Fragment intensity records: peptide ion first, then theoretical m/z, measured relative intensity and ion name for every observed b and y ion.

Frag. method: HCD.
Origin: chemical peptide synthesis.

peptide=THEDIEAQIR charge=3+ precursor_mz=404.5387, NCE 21
m/z 487.299 I 100 "y4"
m/z 483.183 I 69 "b4"
m/z 596.267 I 68 "b5"
m/z 416.262 I 42 "y3"
m/z 616.341 I 28 "y5"
m/z 725.310 I 28 "b6"
m/z 288.203 I 25 "y2"
m/z 175.119 I 14 "y1"
m/z 244.153 I 11 "y4(2+)"
m/z 239.114 I 9 "b2"
m/z 363.159 I 5 "b6(2+)"
m/z 208.634 I 4 "y3(2+)"
m/z 368.156 I 3 "b3"
m/z 398.677 I 3 "b7(2+)"
m/z 796.347 I 3 "b7"
m/z 242.095 I 2 "b4(2+)"
m/z 298.637 I 2 "b5(2+)"
m/z 308.674 I 1 "y5(2+)"
m/z 924.406 I 1 "b8"
m/z 462.707 I 1 "b8(2+)"
m/z 365.216 I 1 "y6(2+)"
m/z 144.605 I 1 "y2(2+)"

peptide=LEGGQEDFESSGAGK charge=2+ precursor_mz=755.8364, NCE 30
m/z 243.134 I 100 "b2"
m/z 1268.539 I 94 "y13"
m/z 506.257 I 82 "y6"
m/z 1026.438 I 75 "y10"
m/z 897.395 I 73 "y9"
m/z 782.368 I 53 "y8"
m/z 635.299 I 52 "y7"
m/z 204.134 I 39 "y2"
m/z 419.225 I 36 "y5"
m/z 332.193 I 33 "y4"
m/z 300.155 I 22 "b3"
m/z 1211.517 I 15 "y12"
m/z 147.113 I 15 "y1"
m/z 275.171 I 15 "y3"
m/z 1154.496 I 12 "y11"
m/z 485.235 I 9 "b5"
m/z 1397.582 I 9 "y14"
m/z 357.177 I 8 "b4"
m/z 699.294 I 7 "y14(2+)"
m/z 729.305 I 5 "b7"
m/z 614.278 I 5 "b6"
m/z 634.773 I 4 "y13(2+)"
m/z 876.373 I 3 "b8"

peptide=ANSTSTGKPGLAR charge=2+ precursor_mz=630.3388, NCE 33
m/z 513.314 I 100 "y5"
m/z 886.510 I 57 "y9"
m/z 698.431 I 42 "y7"
m/z 537.799 I 38 "y11(2+)"
m/z 799.478 I 35 "y8"
m/z 186.087 I 23 "b2"
m/z 494.283 I 21 "y10(2+)"
m/z 1074.590 I 20 "y11"
m/z 987.558 I 20 "y10"
m/z 594.820 I 18 "y12(2+)"
m/z 443.759 I 13 "y9(2+)"
m/z 273.119 I 12 "b3"
m/z 641.409 I 11 "y6"
m/z 175.119 I 11 "y1"
m/z 246.156 I 5 "y2"
m/z 400.243 I 4 "y8(2+)"
m/z 416.262 I 4 "y4"
m/z 747.363 I 3 "b8"
m/z 374.167 I 3 "b4"
m/z 1014.521 I 1 "b11"
m/z 461.199 I 1 "b5"
m/z 619.268 I 1 "b7"
m/z 844.416 I 1 "b9"
m/z 1085.559 I 1 "b12"
m/z 349.719 I 1 "y7(2+)"